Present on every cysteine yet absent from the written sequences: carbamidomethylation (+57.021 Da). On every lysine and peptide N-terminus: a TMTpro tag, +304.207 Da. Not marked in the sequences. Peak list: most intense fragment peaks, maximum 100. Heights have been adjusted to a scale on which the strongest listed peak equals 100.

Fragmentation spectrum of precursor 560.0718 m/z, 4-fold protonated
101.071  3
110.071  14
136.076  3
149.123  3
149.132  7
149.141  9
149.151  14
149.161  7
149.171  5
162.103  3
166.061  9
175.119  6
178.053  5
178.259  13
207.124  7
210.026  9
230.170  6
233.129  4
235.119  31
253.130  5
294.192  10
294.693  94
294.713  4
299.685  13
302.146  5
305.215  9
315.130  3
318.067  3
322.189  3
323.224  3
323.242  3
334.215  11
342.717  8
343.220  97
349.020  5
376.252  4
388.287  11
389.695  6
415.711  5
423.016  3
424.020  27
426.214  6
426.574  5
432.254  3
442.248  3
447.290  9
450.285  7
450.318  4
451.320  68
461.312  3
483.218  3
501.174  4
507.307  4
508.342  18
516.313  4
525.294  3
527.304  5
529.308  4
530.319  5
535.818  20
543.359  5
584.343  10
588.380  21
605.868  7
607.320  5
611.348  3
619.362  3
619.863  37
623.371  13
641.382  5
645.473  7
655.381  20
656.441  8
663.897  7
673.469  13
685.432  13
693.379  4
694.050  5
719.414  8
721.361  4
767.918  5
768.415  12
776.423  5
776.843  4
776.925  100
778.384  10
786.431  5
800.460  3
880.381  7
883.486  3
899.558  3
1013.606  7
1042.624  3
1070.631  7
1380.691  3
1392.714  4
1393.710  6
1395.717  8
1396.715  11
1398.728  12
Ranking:
1) RVIPENGPAAQDPHK - 99%
Modifications: only the fixed ones
Molecular formula: C86[13C]14H163N25[15N]4O28
Calculated mass: 2236.2573 Da
Intensity explained: 60%
Backbone bonds with an ion: 12 of 14
Protein: 2-oxoglutarate dehydrogenase complex component E1 (Ogdh, Q60597)
Organism: Mus musculus
Observed mass: 2236.258 Da
Termini: one end was not made by the enzyme
Order taken from the database: V2-I3, P4-E5
Peak labels: b12(2+) 776.925, y3(2+) 343.220, y2(2+) 294.693, y1 451.320, b9(2+) 619.863, internal PH 235.119, y2 588.380, b10(2+) 655.381, b7(2+) 535.818, imm. H 110.071, y3 685.432, b3 673.469, b12-NH3(2+) 768.415, b8(2+) 584.343, whole tag 305.215, b3-NH3 656.441, b11(2+) 719.414, internal PH-CO 207.124, b7 1070.631, b6 1013.606, a3 645.473, b5(2+) 450.285, b2-NH3 543.359, b12-H2O(2+) 767.918, b7-NH3(2+) 527.304, b6(2+) 507.307, internal AQD 315.130, y4 800.460, b5 899.558, b9-NH3(2+) 611.348, imm. Q 101.071, b1 461.312, internal PAAQD 483.218

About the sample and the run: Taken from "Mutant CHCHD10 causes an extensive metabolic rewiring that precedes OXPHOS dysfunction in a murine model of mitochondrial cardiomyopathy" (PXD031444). Species of origin: Mus musculus. Recorded for this sample: material: heart. Proteolysis: trypsin. Instrument and fragmentation method: Orbitrap Fusion Lumos, HCD.